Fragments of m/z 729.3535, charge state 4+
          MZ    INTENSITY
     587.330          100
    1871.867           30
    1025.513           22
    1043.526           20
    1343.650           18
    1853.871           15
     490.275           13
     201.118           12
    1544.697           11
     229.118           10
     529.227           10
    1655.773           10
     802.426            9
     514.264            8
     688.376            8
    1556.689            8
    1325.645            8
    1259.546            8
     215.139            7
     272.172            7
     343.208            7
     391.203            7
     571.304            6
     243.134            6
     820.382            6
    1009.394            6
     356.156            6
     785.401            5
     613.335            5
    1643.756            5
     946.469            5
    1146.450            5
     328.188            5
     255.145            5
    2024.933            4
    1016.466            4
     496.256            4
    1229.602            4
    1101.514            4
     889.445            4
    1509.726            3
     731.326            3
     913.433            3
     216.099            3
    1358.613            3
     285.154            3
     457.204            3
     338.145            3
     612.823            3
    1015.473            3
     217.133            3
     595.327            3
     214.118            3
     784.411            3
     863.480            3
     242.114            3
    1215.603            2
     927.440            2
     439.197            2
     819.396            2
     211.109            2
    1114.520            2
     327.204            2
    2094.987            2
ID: EVVWVIHGGDHNPSQTDPGSNTPFAPR
Confidence: confident, 99%
Other possibilities: none
Modifications: none | Chemical formula: C128H188N38O41 | Share of listed intensity explained: 73% | Backbone bonds with an ion: 17 of 26 | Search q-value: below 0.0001 | Precursor neutral mass: 2913.385 Da
Labelled peaks: 272.172: y2, 343.208: y3, 490.275: y4, 587.330: y5, 688.376: y6, 802.426: y7, 889.445: y8, 946.469: y9, 1043.526: y10, 229.118: b2, 328.188: b3, 514.264: b4, 613.335: b5, 863.480: b7, 1229.602: b11, 1343.650: b12, 1655.773: b15, 1871.867: b17, 255.145: y2-NH3, 784.411: y7-H2O, 785.401: y7-NH3, 1025.513: y10-H2O, 211.109: b2-H2O, 496.256: b4-H2O, 595.327: b5-H2O, 1325.645: b12-H2O, 1509.726: b14-H2O, 819.396: b15-H2O(2+), 1853.871: b17-H2O, 927.440: b17-H2O(2+), 2094.987: b20-H2O, 216.099: SQ internal, 242.114: PGS internal, 356.156: PGSN internal, 457.204: PGSNT internal, 529.227: PSQTD internal

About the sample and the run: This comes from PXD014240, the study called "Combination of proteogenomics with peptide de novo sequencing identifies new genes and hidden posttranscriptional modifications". This one is from Sordaria macrospora. Sample details: strain: R19027 (wild type); genotype: wild type; genome: PRJNA391581; material: mycelium; time: 7 days; medium: BMM liquid medium; method: trypsin digestion, pH 8. The proteins had been digested by trypsin.